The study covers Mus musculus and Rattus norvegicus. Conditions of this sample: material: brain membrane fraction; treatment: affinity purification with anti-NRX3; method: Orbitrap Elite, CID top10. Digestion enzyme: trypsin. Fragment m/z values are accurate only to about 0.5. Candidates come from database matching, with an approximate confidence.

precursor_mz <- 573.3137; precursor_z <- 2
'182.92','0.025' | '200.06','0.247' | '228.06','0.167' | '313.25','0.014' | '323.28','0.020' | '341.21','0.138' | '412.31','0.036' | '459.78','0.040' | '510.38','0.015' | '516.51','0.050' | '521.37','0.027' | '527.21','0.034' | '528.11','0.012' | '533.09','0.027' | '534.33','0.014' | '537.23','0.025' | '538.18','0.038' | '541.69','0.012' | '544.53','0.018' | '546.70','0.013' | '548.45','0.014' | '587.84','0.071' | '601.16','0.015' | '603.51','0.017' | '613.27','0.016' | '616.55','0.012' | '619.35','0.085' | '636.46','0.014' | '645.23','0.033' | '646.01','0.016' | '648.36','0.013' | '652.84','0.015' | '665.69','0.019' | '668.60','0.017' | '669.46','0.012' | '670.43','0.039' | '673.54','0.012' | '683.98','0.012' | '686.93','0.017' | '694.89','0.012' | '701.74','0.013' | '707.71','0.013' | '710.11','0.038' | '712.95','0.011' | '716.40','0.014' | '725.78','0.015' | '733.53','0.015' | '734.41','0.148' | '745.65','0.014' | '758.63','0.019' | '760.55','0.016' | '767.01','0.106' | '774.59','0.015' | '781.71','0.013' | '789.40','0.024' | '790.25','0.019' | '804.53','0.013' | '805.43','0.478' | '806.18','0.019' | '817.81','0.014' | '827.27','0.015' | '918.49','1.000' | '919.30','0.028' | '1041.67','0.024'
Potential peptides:
  NIIADPVT(+27.99)FK 80%
Peaks accounted for: 918.49 = y8+; 805.43 = y7+; 200.06 = a2+; 228.06 = b2+; 734.41 = y6+; 341.21 = b3+; 619.35 = y5+; 516.51 = y9++; 459.78 = y8++; 412.31 = b4+; 527.21 = b5+; 919.30 = y8+ M+1; 323.28 = b3-H2O+; 528.11 = b5+ M+1